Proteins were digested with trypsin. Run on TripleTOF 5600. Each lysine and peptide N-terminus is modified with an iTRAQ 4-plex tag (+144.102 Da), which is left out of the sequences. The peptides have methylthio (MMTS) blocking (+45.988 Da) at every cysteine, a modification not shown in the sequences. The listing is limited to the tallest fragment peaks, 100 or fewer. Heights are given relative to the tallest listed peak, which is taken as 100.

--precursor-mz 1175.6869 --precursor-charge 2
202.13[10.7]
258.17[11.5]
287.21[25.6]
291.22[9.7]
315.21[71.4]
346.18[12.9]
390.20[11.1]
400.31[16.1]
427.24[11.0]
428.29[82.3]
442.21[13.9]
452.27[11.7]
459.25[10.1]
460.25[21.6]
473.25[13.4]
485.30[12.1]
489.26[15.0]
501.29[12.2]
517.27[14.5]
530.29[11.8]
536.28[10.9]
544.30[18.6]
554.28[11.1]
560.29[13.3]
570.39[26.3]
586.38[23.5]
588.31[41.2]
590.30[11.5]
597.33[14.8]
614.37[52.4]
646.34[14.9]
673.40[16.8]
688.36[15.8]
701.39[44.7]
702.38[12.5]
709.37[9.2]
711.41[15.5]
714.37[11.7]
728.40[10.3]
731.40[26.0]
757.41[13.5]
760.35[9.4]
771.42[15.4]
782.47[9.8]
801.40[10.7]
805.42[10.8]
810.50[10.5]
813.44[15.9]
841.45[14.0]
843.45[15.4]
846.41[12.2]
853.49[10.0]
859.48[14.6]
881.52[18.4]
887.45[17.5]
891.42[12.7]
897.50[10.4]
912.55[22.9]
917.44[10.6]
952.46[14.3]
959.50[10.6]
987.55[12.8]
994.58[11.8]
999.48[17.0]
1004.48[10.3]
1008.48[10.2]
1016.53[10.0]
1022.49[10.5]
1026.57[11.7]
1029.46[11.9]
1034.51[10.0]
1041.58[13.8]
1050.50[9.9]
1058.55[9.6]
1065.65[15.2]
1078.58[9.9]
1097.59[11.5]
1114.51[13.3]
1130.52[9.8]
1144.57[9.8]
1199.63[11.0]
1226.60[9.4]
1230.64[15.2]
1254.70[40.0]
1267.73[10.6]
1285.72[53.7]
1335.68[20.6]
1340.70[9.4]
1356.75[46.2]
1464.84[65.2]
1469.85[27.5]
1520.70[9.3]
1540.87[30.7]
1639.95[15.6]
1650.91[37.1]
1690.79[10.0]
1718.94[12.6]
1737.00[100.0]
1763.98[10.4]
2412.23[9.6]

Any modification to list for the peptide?
No modifications to list.

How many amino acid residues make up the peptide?
Length: 21 residues.

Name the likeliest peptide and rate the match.
GIIWPVALAPFEVGIVAINAR
P(correct): 99%

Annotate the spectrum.
ion	m/z
b1	202.13
a2	287.21
b2	315.21
a3	400.31
b3	428.29
a4	586.38
b4	614.37
b6	810.50
b7	881.52
y9	912.55
y10	1041.58
b9	1065.65
y12-H2O	1267.73
y12	1285.72
y13	1356.75
y14	1469.85
y15	1540.87
y16	1639.95
y17	1737.00

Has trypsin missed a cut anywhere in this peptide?
No site was missed.

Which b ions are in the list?
b1, b2, b3, b4, b6, b7 and b9.